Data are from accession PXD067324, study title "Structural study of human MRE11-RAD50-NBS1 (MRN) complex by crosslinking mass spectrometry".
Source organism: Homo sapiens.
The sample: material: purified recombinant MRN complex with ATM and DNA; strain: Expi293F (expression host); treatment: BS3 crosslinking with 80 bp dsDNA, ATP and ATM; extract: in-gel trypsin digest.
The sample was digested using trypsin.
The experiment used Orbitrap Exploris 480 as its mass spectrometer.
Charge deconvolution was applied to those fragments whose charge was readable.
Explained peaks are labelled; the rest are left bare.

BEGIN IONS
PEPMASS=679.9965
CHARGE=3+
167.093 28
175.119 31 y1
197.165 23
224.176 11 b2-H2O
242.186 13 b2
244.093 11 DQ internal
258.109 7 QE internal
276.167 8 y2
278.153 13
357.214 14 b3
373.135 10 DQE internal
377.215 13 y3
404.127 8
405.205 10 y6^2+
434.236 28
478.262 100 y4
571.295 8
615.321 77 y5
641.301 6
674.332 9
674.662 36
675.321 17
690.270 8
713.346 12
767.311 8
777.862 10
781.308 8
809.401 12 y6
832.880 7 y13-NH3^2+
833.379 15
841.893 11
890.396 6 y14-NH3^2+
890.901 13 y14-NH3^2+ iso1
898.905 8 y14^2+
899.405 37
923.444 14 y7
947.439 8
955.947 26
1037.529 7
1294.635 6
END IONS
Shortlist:
#1 KLDQEMEQLNH(cam)HTTTR: probable, 90%
Molecular formula: C83H136N28O30S
Theoretical neutral mass: 2036.9698 Da
Precursor error: -1.0 ppm
Bonds covered: 9 of 15
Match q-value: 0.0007
Order not shown by the fragments: K1-L2, Q4-L9